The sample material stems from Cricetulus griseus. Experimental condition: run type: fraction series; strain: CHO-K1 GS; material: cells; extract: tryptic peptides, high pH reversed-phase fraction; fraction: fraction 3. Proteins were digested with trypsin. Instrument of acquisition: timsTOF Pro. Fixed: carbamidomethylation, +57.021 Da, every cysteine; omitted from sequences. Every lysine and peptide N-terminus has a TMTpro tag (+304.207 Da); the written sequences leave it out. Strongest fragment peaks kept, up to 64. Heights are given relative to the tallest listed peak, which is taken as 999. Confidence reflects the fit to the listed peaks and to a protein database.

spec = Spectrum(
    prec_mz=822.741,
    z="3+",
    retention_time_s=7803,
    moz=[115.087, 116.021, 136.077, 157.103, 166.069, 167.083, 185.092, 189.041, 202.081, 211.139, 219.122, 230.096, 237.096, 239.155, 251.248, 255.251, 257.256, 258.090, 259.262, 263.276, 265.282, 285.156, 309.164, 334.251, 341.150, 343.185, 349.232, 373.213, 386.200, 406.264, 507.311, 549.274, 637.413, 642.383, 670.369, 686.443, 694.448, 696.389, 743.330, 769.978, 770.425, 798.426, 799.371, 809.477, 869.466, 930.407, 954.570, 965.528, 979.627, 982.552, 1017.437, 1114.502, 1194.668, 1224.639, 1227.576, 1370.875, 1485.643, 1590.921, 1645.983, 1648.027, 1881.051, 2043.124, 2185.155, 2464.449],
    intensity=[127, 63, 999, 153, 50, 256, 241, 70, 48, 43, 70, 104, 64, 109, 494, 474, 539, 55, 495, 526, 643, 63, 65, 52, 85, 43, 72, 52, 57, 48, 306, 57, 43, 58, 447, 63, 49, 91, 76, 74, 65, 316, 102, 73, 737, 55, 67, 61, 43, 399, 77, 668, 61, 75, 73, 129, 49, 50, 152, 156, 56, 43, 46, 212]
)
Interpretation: TTYQALPCLPSMYSYPNR (0.99)
Explained intensity: 39%
Protein match: Coatomer subunit alpha (Copa, G3H7Y0)
Protein's organism: Cricetulus griseus
Order taken from the database: P7-C8, Y13-S14, Y15-R18
Annotation: imm. Y at 136.077, b5 at 869.466, y9 at 1114.502, b3 at 670.369, b6 at 982.552, b4 at 798.426, b2 at 507.311, y6 at 799.371, y8 at 1017.437, y10 at 1227.576, b6-NH3 at 965.528, a3 at 642.383, y4 at 549.274, y7 at 930.407, b1 at 406.264